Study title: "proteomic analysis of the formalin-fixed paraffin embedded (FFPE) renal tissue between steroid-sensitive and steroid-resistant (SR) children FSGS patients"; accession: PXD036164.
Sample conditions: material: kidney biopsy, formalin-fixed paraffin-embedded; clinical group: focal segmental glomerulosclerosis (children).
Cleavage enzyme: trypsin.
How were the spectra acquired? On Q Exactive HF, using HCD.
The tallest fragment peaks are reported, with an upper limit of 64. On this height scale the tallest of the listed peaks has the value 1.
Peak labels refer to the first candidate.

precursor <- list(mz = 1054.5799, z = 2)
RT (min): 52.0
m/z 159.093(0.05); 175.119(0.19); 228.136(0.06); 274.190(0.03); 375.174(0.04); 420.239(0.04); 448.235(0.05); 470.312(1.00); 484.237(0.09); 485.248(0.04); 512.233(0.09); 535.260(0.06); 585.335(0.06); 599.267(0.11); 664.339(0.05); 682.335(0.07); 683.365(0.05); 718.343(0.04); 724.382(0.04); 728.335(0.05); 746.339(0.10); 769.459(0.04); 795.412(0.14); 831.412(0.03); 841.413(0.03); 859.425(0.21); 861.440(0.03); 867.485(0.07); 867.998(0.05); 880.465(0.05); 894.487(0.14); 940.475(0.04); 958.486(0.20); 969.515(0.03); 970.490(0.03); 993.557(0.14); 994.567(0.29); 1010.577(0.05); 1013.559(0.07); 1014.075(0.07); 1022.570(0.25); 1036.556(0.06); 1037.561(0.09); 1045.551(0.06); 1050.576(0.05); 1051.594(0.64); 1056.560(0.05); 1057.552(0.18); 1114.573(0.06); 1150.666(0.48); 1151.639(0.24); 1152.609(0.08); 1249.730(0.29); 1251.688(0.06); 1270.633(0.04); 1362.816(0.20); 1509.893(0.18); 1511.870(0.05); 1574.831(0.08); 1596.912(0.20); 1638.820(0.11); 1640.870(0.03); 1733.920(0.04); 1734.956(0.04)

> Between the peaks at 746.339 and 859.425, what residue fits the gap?
The step is 113.086; leucine or isoleucine (L/I) has residue mass 113.084 and matches it.

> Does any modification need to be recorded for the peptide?
Yes. On the peptide: oxidation on M4.

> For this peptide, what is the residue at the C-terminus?
Arginine, R.

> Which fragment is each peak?
175.119 y1 +R | 274.190 y2 +V | 470.312 y4 +PV | 585.335 y5 +D | 769.459 y7 +AL | 994.567 y9 +PQ | 1051.594 y10 +G | 1150.666 y11 +V | 1249.730 y12 +V | 1362.816 y13 +L | 1509.893 y14 +F | 1596.912 y15 +S | 867.485 y16++ +H | 969.515 y18++ +GM[Oxidation] | 228.136 b3 +AVG | 375.174 b4 +M[Oxidation] | 512.233 b5 +H | 599.267 b6 +S | 746.339 b7 +F | 859.425 b8 +L | 958.486 b9 +V | 1057.552 b10 +V | 1114.573 b11 +G | 1638.820 b16 | 448.235 b5-CH4SO | 535.260 b6-CH4SO | 682.335 b7-CH4SO | 841.413 b8-H2O | 894.487 b9-CH4SO | 940.475 b9-H2O | 993.557 b10-CH4SO | 1050.576 b11-CH4SO | 1574.831 b16-CH4SO | 484.237 a5 | 1022.570 p-CH4SO++ | 1045.551 p-H2O++

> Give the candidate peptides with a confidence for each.
AVGM[Oxidation]HSFLVVGPQALDPVVR
Conf.: 0.99